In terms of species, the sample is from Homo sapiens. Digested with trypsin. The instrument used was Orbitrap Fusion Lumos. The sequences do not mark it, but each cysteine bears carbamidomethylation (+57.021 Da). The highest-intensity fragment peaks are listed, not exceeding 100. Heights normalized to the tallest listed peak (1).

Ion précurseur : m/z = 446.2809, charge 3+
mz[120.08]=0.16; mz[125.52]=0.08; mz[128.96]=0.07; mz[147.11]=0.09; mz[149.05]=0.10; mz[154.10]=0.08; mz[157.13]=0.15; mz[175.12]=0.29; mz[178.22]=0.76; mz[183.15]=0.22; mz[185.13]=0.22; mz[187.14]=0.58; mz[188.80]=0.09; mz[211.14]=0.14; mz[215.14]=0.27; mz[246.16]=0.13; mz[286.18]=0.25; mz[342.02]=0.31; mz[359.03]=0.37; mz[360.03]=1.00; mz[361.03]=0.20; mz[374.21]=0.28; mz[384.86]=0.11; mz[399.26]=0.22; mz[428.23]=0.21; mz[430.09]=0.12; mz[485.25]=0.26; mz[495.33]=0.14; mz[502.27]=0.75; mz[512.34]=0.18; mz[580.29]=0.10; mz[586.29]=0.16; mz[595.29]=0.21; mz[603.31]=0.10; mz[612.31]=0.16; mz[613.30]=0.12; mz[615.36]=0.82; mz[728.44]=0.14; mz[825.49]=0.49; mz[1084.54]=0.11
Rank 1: TLALLPLLQQAR (confidence 0.99)
Monoisotopic mass: 1335.8238 Da; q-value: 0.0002; Protein: Retinol dehydrogenase 5 (RDH5, Q92781); Species: Homo sapiens; Neutral mass: 1335.821 Da; Specificity: one end was not made by the enzyme; Residues the ladder does not order: T1-L2
Matched peaks: y1+ 175.12, y2+ 246.16, y3+ 374.21, y4+ 502.27, y5+ 615.36, y6+ 728.44, y7+ 825.49, b2+ 215.14, b3+ 286.18, b4+ 399.26, b5+ 512.34, y4-NH3+ 485.25, a2+ 187.14, internal-LA-CO 157.13, internal-LP-CO 183.15, internal-LA 185.13, internal-LP 211.14